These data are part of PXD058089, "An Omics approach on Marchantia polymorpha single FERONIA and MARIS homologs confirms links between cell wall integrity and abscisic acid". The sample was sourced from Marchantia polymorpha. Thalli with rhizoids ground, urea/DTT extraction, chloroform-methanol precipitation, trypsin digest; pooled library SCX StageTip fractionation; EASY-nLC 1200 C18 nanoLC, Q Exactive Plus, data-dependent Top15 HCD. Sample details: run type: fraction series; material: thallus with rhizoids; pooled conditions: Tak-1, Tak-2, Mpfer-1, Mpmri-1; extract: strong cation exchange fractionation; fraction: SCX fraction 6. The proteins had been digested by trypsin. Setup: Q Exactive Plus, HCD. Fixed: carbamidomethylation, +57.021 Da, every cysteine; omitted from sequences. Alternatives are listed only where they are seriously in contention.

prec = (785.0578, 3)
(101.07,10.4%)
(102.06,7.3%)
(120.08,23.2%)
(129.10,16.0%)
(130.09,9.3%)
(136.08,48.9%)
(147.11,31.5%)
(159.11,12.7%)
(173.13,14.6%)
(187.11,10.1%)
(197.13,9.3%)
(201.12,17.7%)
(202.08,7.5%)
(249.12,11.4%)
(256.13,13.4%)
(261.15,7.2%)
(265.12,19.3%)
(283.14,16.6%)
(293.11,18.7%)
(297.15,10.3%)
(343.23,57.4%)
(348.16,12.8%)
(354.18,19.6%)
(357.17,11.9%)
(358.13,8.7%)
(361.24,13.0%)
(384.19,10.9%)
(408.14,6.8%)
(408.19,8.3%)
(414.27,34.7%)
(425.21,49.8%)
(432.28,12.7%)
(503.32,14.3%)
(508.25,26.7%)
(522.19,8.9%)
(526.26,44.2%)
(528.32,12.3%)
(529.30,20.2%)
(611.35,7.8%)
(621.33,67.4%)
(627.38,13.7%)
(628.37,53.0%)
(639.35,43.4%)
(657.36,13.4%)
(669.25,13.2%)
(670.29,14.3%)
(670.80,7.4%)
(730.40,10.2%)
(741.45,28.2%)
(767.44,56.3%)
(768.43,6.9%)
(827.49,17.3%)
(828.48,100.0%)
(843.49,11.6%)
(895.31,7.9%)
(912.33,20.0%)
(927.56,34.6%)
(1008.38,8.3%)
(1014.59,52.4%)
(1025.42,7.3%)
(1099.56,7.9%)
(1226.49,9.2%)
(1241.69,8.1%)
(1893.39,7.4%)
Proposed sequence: YEDNFDQLSNLSVSIVDAPVK (0.99)
PTMs: none
Formula: C104H161N25O37
Calculated monoisotopic mass: 2352.1485 Da
Precursor error: +1.3 ppm
Share of listed intensity explained: 56%
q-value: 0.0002
Protein: 23 kDa subunit of oxygen evolving system of photosystem II (AXG93_509s1070, A0A176WBP4)
Precursor neutral mass: 2352.152 Da
Fragment matches: 101.07 is Imm-Q; 102.06 is Imm-E; 120.08 is Imm-F; 129.10 is y1-H2O; 130.09 is y1-NH3; 136.08 is Imm-Y; 147.11 is y1; 159.11 is internal SV-CO; 173.13 is internal LS-CO; 187.11 is internal SV; 197.13 is internal PV; 201.12 is internal LS; 202.08 is internal SN; 265.12 is a2; 293.11 is b2; 343.23 is y3; 357.17 is internal DQL; 408.14 is b3; 414.27 is y4; 522.19 is b4; 529.30 is y5; 628.37 is y6; 669.25 is b5; 741.45 is y7; 828.48 is y8; 895.31 is b7-NH3; 912.33 is b7; 927.56 is y9; 1008.38 is b8-NH3; 1014.59 is y10; 1025.42 is b8; 1226.49 is b10